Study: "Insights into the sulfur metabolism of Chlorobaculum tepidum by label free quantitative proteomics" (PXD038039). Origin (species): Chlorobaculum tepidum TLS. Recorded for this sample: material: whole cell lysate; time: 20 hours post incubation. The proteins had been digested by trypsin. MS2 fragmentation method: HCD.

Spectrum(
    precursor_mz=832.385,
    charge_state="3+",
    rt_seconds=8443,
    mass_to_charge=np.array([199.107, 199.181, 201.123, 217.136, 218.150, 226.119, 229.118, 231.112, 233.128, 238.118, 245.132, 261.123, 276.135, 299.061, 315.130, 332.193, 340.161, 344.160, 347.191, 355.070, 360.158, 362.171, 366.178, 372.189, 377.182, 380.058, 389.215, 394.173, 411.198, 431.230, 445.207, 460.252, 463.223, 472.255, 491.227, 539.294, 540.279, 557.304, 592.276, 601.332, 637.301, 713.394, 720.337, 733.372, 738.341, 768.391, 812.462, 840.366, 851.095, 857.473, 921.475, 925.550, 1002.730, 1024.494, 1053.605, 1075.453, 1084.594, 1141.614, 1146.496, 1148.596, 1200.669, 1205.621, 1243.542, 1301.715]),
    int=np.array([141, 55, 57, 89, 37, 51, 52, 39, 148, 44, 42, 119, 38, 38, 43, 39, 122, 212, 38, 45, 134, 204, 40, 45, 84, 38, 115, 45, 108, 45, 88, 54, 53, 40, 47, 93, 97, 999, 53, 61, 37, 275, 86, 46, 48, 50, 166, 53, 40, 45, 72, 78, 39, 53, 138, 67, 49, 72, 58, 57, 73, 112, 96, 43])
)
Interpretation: GGLGDGHVM[+15.9949]IALDPASSEFYDAEK - 90%
Mods: oxidation on M9
Explained intensity: 6%
Bond coverage: 6 of 23
Source protein: Enolase 2 (eno2, Q8KG25)
Location: 239-262
Order not shown by the fragments: G1-M9, I10-A11, L12-D13, S16-D21, A22-K24
Interpreted peaks:
| m/z | ion |
|---|---|
| 347.191 | y3 |
| 1075.453 | y9 |
| 1146.496 | y10 |
| 1243.542 | y11 |
| 840.366 | b9 |
| 1024.494 | b11 |